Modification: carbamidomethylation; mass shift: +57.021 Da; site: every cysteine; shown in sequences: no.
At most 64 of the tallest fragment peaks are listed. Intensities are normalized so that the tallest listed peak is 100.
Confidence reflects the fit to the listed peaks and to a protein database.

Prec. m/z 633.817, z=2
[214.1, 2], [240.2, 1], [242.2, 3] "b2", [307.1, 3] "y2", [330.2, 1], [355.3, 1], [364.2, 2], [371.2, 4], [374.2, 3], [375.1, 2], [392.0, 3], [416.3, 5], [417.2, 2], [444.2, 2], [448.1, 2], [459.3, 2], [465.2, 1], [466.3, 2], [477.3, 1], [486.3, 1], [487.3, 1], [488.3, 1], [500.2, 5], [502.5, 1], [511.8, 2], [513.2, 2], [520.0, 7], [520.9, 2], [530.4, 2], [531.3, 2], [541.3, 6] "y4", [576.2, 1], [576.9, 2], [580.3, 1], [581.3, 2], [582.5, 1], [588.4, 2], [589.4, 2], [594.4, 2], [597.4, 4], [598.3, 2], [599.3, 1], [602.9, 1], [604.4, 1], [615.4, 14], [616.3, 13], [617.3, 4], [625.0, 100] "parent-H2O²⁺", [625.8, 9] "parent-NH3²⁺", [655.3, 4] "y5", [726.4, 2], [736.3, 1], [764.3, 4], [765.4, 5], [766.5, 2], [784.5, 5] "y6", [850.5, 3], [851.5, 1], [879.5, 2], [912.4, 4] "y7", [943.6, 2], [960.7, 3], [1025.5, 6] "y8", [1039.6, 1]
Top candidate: QILQENPHCK (99%)
PTMs: only the fixed ones
Theoretical neutral mass: 1265.6187 Da
Backbone bonds with an ion: 6 of 9
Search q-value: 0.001
Observed mass: 1265.619 Da
Residues whose order the peaks leave open: Q1-I2, P7-H8, C9-K10

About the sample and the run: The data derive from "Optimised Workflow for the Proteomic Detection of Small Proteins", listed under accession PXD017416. Taxonomy: Bacillus subtilis subsp. subtilis str. 168. The sample: strain: 168 trp+; material: cells; extract: trypsin digest; method: LTQ Orbitrap Elite, CID. Digestion enzyme: trypsin. The technique used to fragment the peptides was CID. MS2 resolution: low (0.5 m/z tolerance).